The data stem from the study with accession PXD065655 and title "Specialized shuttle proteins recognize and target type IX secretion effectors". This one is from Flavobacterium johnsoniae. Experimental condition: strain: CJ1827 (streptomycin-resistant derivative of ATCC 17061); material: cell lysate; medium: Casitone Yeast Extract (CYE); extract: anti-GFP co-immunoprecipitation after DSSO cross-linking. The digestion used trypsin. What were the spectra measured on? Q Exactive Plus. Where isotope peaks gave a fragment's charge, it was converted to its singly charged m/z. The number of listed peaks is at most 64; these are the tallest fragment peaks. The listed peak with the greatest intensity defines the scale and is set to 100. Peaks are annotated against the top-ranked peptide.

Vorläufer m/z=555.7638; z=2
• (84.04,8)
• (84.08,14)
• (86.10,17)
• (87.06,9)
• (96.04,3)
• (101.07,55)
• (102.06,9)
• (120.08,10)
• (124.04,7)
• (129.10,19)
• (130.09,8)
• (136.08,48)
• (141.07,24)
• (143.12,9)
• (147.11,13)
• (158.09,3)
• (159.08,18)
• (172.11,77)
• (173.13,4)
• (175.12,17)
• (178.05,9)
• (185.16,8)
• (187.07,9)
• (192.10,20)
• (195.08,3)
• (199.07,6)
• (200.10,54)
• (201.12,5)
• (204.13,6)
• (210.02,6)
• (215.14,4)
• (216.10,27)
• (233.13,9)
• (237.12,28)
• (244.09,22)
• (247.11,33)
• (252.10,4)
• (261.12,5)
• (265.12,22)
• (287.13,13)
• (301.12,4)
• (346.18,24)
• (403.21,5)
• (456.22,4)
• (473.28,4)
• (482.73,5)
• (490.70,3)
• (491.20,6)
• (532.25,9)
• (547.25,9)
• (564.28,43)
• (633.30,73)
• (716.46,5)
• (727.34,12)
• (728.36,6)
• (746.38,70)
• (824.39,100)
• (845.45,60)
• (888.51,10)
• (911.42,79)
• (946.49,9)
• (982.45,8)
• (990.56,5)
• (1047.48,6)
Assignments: 824.39 y6, 911.42 y7, 172.11 a2, 101.07 a1, 200.10 b2, 136.08 imm Y, 564.28 y4, 141.07 int. AS-18, 159.08 int. AS, 175.12 y1, 287.13 b3, 727.34 y5, 547.25 b5, 233.13 int. PY-28, 102.06 imm E, 84.04 imm E-18, 261.12 int. PY, 482.73 y8-18^2+, 456.22 y7^2+, 158.09 y1-17
Rank 1: [Carbamidomethyl]-AASPYPYER
Certainty: uncertain